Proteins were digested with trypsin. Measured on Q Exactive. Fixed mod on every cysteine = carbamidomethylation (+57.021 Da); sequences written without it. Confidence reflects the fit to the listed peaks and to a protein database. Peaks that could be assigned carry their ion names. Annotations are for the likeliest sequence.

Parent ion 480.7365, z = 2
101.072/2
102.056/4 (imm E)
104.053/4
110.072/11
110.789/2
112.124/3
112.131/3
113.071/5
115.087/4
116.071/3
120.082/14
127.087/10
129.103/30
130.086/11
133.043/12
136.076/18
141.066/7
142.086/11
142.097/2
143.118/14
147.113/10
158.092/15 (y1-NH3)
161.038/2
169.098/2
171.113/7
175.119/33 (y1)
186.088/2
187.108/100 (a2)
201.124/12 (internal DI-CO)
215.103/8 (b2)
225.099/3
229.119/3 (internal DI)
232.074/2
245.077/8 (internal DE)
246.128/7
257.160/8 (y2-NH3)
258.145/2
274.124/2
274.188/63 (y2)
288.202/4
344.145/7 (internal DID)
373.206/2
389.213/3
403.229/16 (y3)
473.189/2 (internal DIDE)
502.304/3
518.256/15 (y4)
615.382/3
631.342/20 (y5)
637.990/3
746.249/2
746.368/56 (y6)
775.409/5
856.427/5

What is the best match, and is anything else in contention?
DVDIDEVR (99%)

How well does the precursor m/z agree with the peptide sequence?
That is an error of +2.6 ppm, since the calculated m/z is 480.7353.

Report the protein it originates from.
Glutamate dehydrogenase (gdhA, S6A4N9, Treponema pedis), residues 75 to 82.

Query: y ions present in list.
y1, y2, y3, y4, y5 and y6.